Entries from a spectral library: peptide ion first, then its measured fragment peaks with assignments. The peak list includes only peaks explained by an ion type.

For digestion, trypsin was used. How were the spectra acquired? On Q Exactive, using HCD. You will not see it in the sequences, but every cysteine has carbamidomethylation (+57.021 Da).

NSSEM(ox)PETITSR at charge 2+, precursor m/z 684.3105
> {102.056, 5} "immonium E"
> {174.088, 11} "a2"
> {175.120, 4} "y1"
> {202.083, 19} "b2"
> {271.104, 6} "b3-18"
> {277.086, 6} "int. EM(ox)"
> {363.200, 12} "y3"
> {364.117, 4} "int. SEM(ox)"
> {400.146, 7} "b4-18"
> {402.219, 6} "y7(2+)"
> {418.156, 7} "b4"
> {475.735, 7} "y8(2+)"
> {476.283, 4} "y4"
> {565.194, 5} "b5"
> {577.332, 10} "y5"
> {583.780, 4} "y10(2+)"
> {595.287, 5} "y11-64(2+)"
> {627.299, 3} "y11(2+)"
> {652.312, 12} "precursor-64(2+)"
> {706.377, 4} "y6"
> {803.427, 100} "y7"
> {886.462, 10} "y8-64"
> {950.461, 19} "y8"
> {1079.497, 7} "y9"
> {1102.540, 7} "y10-64"
> {1166.533, 8} "y10"
ID confidence: firm